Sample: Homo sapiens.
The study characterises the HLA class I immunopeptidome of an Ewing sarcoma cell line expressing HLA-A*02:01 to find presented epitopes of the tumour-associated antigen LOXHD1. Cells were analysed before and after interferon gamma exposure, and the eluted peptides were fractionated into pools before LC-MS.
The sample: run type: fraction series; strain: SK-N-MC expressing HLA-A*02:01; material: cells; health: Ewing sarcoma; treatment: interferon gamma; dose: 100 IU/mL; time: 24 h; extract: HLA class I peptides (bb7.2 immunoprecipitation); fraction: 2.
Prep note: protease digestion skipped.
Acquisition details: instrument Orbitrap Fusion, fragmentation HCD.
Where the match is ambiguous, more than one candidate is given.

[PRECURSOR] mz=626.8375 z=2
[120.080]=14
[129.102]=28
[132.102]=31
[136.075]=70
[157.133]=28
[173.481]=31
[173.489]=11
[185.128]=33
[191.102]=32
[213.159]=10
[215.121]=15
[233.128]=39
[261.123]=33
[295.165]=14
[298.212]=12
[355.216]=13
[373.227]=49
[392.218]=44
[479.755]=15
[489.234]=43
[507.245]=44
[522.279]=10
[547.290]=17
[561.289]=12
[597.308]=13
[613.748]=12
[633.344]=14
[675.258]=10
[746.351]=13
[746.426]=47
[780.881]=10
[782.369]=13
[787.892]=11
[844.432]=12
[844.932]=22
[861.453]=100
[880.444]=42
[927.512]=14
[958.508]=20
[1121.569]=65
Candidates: {"KLMPYLDPYI": "99%"}
Theoretical neutral mass: 1251.6573 Da | Precursor mass error: +2.5 ppm | Organism: Homo sapiens
Annotation: y1 (132.10) | Y immonium (136.08) | internal PY-CO (233.13) | internal PY (261.12) | y2 (295.17) | b3-H2O (355.22) | b3 (373.23) | y3 (392.22) | b8^2+ (479.76) | y4-H2O (489.23) | y4 (507.25) | b9^2+ (561.29) | b5 (633.34) | b6 (746.43) | b7-NH3 (844.43) | b7 (861.45) | y7 (880.44) | b8 (958.51) | b9 (1121.57)